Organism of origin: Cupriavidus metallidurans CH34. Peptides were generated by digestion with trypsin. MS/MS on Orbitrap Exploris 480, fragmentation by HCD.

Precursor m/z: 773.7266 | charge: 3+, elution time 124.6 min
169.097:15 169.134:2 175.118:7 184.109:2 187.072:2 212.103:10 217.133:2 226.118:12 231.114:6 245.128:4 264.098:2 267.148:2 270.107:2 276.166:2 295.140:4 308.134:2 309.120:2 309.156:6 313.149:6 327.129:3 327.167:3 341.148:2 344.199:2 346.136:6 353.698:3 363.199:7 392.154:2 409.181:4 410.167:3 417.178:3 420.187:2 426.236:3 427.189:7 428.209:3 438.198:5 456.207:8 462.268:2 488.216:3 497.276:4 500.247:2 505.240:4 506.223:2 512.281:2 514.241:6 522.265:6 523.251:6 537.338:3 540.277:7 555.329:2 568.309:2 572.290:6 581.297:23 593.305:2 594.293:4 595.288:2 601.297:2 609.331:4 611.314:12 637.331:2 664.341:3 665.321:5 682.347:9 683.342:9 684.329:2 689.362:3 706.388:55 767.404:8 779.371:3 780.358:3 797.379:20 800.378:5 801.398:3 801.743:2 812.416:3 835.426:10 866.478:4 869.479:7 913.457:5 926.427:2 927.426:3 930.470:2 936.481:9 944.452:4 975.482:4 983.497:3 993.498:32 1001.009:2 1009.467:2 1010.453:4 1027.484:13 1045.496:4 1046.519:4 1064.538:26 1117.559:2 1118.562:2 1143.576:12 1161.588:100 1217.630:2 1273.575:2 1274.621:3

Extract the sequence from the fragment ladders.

The 3+ precursor ion, m/z 773.7266, has neutral mass 2318.158 Da.

The y ions, taken from the C-terminus, build up from water plus a proton (19.018):
y1 175.118: +156.100 = R
y2 276.166: +101.048 = T
y3 363.199: +87.033 = S
y4 462.268: +99.069 = V
y5 609.331: +147.063 = F
y6 706.388: +97.057 = P
y7 835.426: +129.038 = E
y8 936.481: +101.055 = T
y9 993.498: +57.017 = G
y10 1064.538: +71.040 = A
y11 1161.588: +97.050 = P
Difference between MH+ and the last y ion: 1157.58 = a gap (residues unknown)

b ions read from the N-terminal end; the starting point is a proton (1.007):
b2 212.103: +211.096 = a gap (could be N + P, in either order)
b4 427.189: +215.086 = a gap (could be N + T, or Q + S, in either order)
b5 540.277: +113.088 = L/I
b6 611.314: +71.037 = A
b7 682.347: +71.033 = A
b8 797.379: +115.032 = D
b9 944.452: +147.073 = F
b10 1045.496: +101.044 = T

Joining the ladders at b 1045.496 and y 1161.588: 113.09 = L/I

Combined: (211.096 Da)(215.086 Da)LAADFTLPAGTEPFVSTR. These steps give only the mass of each gap. L stands for leucine or isoleucine, which have the same mass.

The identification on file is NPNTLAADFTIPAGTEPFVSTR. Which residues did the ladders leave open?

211.096: NP, 211.096 by calculation
215.086: NT, 215.091 by calculation
The whole peptide comes to 2318.154 Da, against 2318.158 measured.

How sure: confident, 99%
Peak identities:
* 1161.588 = y11
* 706.388 = y6
* 993.498 = y9
* 1064.538 = y10
* 581.297 = y11++
* 797.379 = b8
* 169.097 = int. PA
* 1027.484 = b10-H2O
* 611.314 = b6
* 226.118 = int. PAG
* 1143.576 = y11-H2O
* 835.426 = y7
* 212.103 = b2
* 936.481 = y8
* 682.347 = b7
* 456.207 = int. PAGTE
* 540.277 = b5
* 175.118 = y1
* 427.189 = b4
* 363.199 = y3
* 523.251 = b5-NH3
* 313.149 = int. PNT
* 572.290 = y11-H2O++
* 522.265 = b5-H2O
* 665.321 = b7-NH3
* 944.452 = b9
* 245.128 = int. PF
* 295.140 = int. PNT-H2O
* 1045.496 = b10
* 1046.519 = y10-H2O
* 594.293 = b6-NH3
* 975.482 = y9-H2O
* 409.181 = b4-H2O
* 609.331 = y5
* 689.362 = y6-NH3
* 410.167 = b4-NH3
* 327.167 = int. PAGT
* 664.341 = b7-H2O
* 353.698 = y6++
* 927.426 = b9-NH3
* 780.358 = b8-NH3
* 426.236 = int. PNTL
* 779.371 = b8-H2O
* 217.133 = int. PF-CO
* 462.268 = y4
* 187.072 = int. AD
* 593.305 = b6-H2O
* 568.309 = int. PNTLAA
* 512.281 = a5
* 276.166 = y2
* 184.109 = a2
* 926.427 = b9-H2O
* 308.134 = b3-H2O
* 309.120 = b3-NH3
* 344.199 = int. PFV